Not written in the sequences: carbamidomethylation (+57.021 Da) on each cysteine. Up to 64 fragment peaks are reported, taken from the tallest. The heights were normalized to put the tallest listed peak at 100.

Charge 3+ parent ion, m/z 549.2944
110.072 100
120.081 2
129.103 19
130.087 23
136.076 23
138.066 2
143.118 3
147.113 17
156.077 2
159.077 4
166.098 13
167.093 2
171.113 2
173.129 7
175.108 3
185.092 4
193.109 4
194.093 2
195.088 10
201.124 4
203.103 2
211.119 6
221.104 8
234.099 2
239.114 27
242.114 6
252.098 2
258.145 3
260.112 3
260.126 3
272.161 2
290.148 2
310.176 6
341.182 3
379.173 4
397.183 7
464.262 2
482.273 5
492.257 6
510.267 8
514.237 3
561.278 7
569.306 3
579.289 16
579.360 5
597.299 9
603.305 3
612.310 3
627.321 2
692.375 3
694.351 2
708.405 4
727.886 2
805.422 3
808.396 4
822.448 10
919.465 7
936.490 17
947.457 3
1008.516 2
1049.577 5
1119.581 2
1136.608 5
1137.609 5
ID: HTTGLSLNNERLYK (99%)
Elemental formula: C71H116N22O23 | Mass error: +1.8 ppm | Explained intensity: 85% | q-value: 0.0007 | Protein: Microsomal triglyceride transfer protein large subunit (Mttp, O08601) | Protein positions: 22-35 | Taxon: Mus musculus | Measured neutral mass: 1644.861 Da | Peptide ends: one end was not made by the enzyme | Residues the ladder does not order: H1-T2, T3-G4
Fragment assignments:
- 147.113: y1
- 310.176: y2
- 579.360: y4
- 708.405: y5
- 822.448: y6
- 936.490: y7
- 1049.577: y8
- 1136.608: y9
- 239.114: b2
- 397.183: b4
- 510.267: b5
- 597.299: b6
- 612.310: b11(2+)
- 129.103: y1-H2O
- 130.087: y1-NH3
- 805.422: y6-NH3
- 919.465: y7-NH3
- 1119.581: y9-NH3
- 221.104: b2-H2O
- 379.173: b4-H2O
- 492.257: b5-H2O
- 579.289: b6-H2O
- 290.148: b6-H2O(2+)
- 692.375: b7-H2O
- 603.305: b11-H2O(2+)
- 211.119: a2
- 482.273: a5
- 569.306: a6
- 143.118: GL-CO internal
- 159.077: TG internal
- 171.113: GL internal
- 173.129: LS-CO internal
- 175.108: TT-CO internal
- 185.092: TT-H2O internal
- 201.124: LS internal
- 203.103: TT internal
- 242.114: TTG-H2O internal
- 258.145: GLS internal
- 260.126: TTG internal
- 272.161: TGL internal
- 514.237: NNER internal
- 110.072: imm. H
- 136.076: imm. Y
- 1137.609: y9 iso1

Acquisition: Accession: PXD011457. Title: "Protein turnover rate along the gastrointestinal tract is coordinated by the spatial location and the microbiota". organism=Mus musculus. Sample details: fraction: SAX fraction pH 3. Digest: trypsin. Tandem mass spectra were obtained by HCD.